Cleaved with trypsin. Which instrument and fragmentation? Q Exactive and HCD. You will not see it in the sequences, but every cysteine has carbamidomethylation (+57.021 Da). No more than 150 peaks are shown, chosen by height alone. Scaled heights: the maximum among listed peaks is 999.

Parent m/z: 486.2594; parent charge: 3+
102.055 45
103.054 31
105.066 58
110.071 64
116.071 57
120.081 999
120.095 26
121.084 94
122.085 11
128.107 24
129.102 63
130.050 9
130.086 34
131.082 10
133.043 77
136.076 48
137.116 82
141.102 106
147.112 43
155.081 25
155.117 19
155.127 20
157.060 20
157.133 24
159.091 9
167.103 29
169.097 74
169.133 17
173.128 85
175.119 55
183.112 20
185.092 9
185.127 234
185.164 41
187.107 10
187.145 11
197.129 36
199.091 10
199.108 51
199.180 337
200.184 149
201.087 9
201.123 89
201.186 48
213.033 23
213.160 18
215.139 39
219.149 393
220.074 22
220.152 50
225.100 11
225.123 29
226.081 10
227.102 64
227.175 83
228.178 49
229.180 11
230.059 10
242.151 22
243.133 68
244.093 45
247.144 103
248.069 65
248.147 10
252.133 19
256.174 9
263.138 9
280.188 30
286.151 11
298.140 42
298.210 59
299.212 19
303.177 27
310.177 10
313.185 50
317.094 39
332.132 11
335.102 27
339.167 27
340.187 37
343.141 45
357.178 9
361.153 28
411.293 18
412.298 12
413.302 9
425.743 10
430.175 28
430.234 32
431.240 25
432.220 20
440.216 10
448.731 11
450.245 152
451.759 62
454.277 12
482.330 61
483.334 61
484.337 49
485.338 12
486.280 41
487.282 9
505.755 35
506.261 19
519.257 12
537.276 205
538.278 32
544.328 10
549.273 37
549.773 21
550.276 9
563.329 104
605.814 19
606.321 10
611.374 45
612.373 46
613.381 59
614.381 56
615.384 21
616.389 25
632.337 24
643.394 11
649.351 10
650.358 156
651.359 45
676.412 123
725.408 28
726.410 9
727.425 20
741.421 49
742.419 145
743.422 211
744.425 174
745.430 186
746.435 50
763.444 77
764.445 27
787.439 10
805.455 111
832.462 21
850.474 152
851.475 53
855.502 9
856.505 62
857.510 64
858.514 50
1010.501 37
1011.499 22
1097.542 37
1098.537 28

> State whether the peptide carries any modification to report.
Yes. Reportable: a heavy SILAC label on R12.

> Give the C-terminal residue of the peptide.
Arginine (R).

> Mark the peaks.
[(185.127, "y1 +R(+10.01)"), (313.185, "y2 +Q"), (450.245, "y3 +H"), (537.276, "y4 +S"), (650.358, "y5 +L"), (763.444, "y6 +L"), (850.474, "y7 +S"), (425.743, "y7++"), (1010.501, "y8 +C"), (505.755, "y8++"), (1097.542, "y9 +S"), (549.273, "y9++"), (605.814, "y10++ +L"), (247.144, "b2 +FV"), (745.430, "y6-H2O"), (832.462, "y7-H2O"), (219.149, "a2"), (173.128, "int. LS-CO"), (183.112, "int. LS-H2O"), (185.164, "int. VL-CO"), (199.180, "int. LL-CO"), (201.123, "int. LS"), (213.160, "int. VL"), (220.074, "int. SC-CO"), (225.100, "int. SH"), (227.175, "int. LL"), (230.059, "int. SC-H2O"), (248.069, "int. SC"), (317.094, "int. SCS-H2O"), (335.102, "int. SCS"), (343.141, "int. LSC-H2O"), (361.153, "int. LSC"), (110.071, "imm H"), (120.081, "imm F"), (133.043, "imm C(cam)"), (121.084, "imm F M+1"), (220.152, "a2 M+1"), (248.147, "b2 M+1"), (506.261, "y8++ M+1"), (538.278, "y4 M+1"), (549.773, "y9++ M+1"), (550.276, "y9++ M+2"), (606.321, "y10++ M+1"), (651.359, "y5 M+1"), (746.435, "y6-H2O M+1"), (764.445, "y6 M+1"), (851.475, "y7 M+1"), (1011.499, "y8 M+1"), (1098.537, "y9 M+1")]

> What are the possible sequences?
#1 FVLSCSLLSHQR(+10.01), probability 0.99

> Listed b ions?
b2.

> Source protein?
Zinc finger protein 48 (ZNF48, Q96MX3), residues 284 to 295.

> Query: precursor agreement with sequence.
With a calculated m/z of 486.2583, the error comes to +2.2 ppm.